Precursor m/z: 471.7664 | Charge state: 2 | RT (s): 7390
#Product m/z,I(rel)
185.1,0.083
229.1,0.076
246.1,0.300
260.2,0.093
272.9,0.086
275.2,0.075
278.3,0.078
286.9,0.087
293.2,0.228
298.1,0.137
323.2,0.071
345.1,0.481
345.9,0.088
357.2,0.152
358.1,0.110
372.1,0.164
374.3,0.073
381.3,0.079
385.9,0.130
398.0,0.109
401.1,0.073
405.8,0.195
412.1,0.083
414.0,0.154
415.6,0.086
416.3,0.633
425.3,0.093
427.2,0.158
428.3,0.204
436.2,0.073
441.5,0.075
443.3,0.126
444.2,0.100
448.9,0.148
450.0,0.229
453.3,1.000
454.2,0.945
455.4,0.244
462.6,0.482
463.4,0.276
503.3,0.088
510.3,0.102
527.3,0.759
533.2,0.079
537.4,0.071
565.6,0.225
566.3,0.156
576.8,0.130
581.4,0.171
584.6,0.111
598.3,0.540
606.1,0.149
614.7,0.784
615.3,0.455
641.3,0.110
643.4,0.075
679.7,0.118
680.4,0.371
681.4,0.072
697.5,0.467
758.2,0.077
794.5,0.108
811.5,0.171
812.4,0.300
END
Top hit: AIDNLAVNL
Confidence: 99%
Modifications: none | Chemical formula: C41H71N11O14 | Precursor mass error: +0.1 ppm | Intensity explained: 32% | Bond coverage: 7 of 8 | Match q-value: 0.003 | Measured neutral mass: 941.518 Da | Cleavage: one end was not made by the enzyme | Order taken from the database: A1-I2
Matched peaks: 527.3 b_5; 416.3 y_4; 598.3 b_6; 462.6 p-18(2+); 345.1 y_3; 697.5 b_7; 246.1 y_2; 811.5 b_8; 414.0 b_4; 510.3 b_5-17; 185.1 b_2; 758.2 y_7; 229.1 y_2-17; 643.4 y_6

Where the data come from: Recorded for this sample: organism: Bacillus subtilis; strain: 168 trp+; material: cells; extract: Arg-C digest; method: LTQ Orbitrap Elite, CID. The spectra were recorded with CID fragmentation. The fragment scans are low resolution (about ±0.5 m/z).